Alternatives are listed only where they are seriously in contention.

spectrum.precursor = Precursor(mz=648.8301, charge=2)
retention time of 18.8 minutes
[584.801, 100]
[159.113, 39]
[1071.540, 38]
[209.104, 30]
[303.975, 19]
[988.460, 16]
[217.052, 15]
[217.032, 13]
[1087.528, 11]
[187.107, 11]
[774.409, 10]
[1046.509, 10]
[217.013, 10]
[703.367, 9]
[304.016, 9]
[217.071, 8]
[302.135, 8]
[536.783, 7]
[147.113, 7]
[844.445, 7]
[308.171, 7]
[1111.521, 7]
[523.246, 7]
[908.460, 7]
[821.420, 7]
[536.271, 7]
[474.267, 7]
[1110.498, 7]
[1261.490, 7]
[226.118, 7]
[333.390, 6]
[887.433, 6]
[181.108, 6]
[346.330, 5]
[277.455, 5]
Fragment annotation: 147.113 y1 +K; 703.367 y6; 774.409 y7 +A; 1071.540 y10 +PEA; 536.271 y10++; 584.801 y11++ +P; 226.118 b3 +AGP; 523.246 b6 +PEA
Peptide: AGPPEAAATQQQK, 90%
Precursor error: -1.0 ppm | Bond coverage: 5 of 12 | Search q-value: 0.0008 | Neutral mass: 1295.646 Da

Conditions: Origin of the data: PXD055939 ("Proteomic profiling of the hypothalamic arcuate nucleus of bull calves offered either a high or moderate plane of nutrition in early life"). Source species: Bos taurus. Sample conditions: material: hypothalamic arcuate nucleus. The protease here was trypsin. The peptide ions were fragmented by HCD; the mass spectrometer was Q Exactive HF.